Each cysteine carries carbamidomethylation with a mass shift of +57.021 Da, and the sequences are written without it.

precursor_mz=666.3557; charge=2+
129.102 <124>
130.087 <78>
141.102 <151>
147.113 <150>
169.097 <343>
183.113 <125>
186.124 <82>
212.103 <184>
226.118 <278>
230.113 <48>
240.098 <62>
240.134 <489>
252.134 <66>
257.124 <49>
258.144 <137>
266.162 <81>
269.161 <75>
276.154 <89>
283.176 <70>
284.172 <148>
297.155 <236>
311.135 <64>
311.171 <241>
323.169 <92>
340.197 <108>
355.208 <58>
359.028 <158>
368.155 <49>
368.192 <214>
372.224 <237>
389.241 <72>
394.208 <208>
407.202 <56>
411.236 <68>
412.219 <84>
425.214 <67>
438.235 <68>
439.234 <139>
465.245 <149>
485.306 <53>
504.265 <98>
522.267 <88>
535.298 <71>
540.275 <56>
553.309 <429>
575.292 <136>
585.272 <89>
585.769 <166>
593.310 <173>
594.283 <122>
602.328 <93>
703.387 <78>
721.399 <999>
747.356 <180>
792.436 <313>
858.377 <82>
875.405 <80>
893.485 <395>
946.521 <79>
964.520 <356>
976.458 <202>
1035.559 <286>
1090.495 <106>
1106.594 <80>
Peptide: GAPAAATAPAPTAHK
Posterior probability: 99%
Modifications: none | Calculated mass: 1330.6993 Da | Error: -1.9 ppm | Bond coverage: 11 of 14 | Protein match: Histone H1.10 (H1-10, Q92522) | Position in protein: 129-143 | Taxon: Homo sapiens
Annotation: 721.399 = y7, 240.134 = internal-APA, 553.309 = y5, 893.485 = y9, 964.520 = y10, 169.097 = internal-AP, 792.436 = y8, 1035.559 = y11, 226.118 = b3, 311.171 = internal-APAA, 297.155 = b4, 368.192 = b5, 141.102 = internal-AP-CO, 147.113 = y1, 284.172 = y2, 439.234 = b6, 575.292 = internal-PAPTAH, 129.102 = y1-H2O, 340.197 = a5, 602.328 = y13²⁺, 522.267 = b7-H2O, 412.219 = internal-PAAAT, 266.162 = y2-H2O, 1106.594 = y12, 703.387 = y7-H2O, 130.087 = y1-NH3, 269.161 = a4, 535.298 = y5-H2O, 411.236 = a6, 438.235 = internal-PAPTA, 355.208 = y3, 407.202 = internal-PTAH, 540.275 = b7

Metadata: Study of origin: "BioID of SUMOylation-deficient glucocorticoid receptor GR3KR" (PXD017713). The biological material was derived from Homo sapiens. Experimental condition: strain: Flp-In 293 T-REx; material: cells; genotype: BirA*-GR3KR SUMOylation-deficient glucocorticoid receptor (K277,293,703R), tetracycline-inducible; treatment: vehicle (ethanol); time: 6 h; extract: Strep-Tactin biotin pull-down. For digestion, trypsin was used. Recorded with HCD fragmentation (instrument: LTQ Orbitrap Elite).